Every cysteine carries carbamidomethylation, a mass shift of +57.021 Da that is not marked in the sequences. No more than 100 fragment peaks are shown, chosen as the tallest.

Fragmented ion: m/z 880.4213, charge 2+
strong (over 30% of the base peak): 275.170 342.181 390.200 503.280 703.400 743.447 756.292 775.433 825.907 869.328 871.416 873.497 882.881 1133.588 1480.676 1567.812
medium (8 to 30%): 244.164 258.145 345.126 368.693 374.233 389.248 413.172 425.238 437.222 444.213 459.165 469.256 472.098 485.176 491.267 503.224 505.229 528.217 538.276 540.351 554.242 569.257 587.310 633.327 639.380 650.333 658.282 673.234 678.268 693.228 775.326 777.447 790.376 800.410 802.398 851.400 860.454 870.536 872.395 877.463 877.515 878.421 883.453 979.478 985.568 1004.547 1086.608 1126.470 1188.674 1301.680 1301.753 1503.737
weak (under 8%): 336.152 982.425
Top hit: CPSGGPAEMVASLLDQK (confident, 99%)
Modified residues: only the fixed ones
Precursor mass error: -0.0 ppm
Share of listed intensity explained: 35%
Backbone bonds with an ion: 10 of 16
Order not shown by the fragments: P2-S3, P6-A7, V10-A11, S12-L13, Q16-K17
Ion assignments: 258.15 [y2-NH3+]; 275.17 [y2+]; 345.13 [b3+]; 390.20 [y3+]; 459.17 [b5+]; 503.28 [y4+]; 703.40 [y6+]; 756.29 [b8+]; 800.41 [y16++]; 869.33 [b9-H2O+]; 871.42 [precursor-H2O++]; 873.50 [y8+]; 1004.55 [y9+]; 1126.47 [b12-H2O+]; 1133.59 [y10+]; 1301.68 [y12+]

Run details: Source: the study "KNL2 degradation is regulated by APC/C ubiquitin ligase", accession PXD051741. This one is from Arabidopsis thaliana. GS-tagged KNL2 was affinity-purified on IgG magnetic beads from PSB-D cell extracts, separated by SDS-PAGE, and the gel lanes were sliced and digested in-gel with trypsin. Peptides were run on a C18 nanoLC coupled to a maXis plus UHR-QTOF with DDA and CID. Conditions of this sample: extract: IgG bead affinity purification, in-gel tryptic digest. The digestion used trypsin. Which instrument? maXis.